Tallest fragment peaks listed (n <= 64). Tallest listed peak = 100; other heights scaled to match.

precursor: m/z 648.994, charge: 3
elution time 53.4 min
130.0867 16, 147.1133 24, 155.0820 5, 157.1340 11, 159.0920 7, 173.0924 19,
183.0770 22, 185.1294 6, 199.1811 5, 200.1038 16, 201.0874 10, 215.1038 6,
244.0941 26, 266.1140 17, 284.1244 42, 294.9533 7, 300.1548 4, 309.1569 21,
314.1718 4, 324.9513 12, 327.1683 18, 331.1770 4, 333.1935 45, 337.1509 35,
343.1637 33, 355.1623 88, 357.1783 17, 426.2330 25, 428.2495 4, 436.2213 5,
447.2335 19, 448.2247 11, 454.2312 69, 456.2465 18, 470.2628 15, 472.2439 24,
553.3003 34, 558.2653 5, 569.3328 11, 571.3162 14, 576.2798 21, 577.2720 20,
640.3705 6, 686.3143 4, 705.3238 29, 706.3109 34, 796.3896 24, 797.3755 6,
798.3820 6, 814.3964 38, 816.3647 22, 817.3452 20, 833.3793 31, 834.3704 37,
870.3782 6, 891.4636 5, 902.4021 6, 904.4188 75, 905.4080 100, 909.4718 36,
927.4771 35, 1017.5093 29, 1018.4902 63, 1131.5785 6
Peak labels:
130.09: y1-NH3
147.11: y1
157.13: internal LA-CO
159.09: immonium W
173.09: a2
183.08: b2-H2O
185.13: internal LA
201.09: b2
215.10: internal VD
244.09: internal DQ
284.12: b3-H2O
314.17: internal VVD
333.19: y2
343.16: internal VDQ
355.16: b4-H2O
357.18: internal DQI
447.23: y3
454.23: b5-H2O
456.25: internal VDQI
470.26: internal DQIL
472.24: b5
553.30: b6-H2O
558.27: y4-H2O
571.32: b6
576.28: y4
705.32: y5
796.39: b8-H2O
797.38: b8-NH3
798.38: b8-NH3 isotope
814.40: b8
816.36: y6-H2O
817.35: y6-NH3
834.37: y6
905.41: y7
909.47: b9-H2O
927.48: b9
1018.49: y8
1131.58: y9
Sequence: EATAVVDQILAQ(+0.98)EENWK - favoured; alternatively EATAVVDQILAQEEN(+0.98)WK - outside chance
The doubt is over which residue is modified.

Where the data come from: This one is from Homo sapiens. Digestion was done with trypsin. Peptide fragmentation: HCD.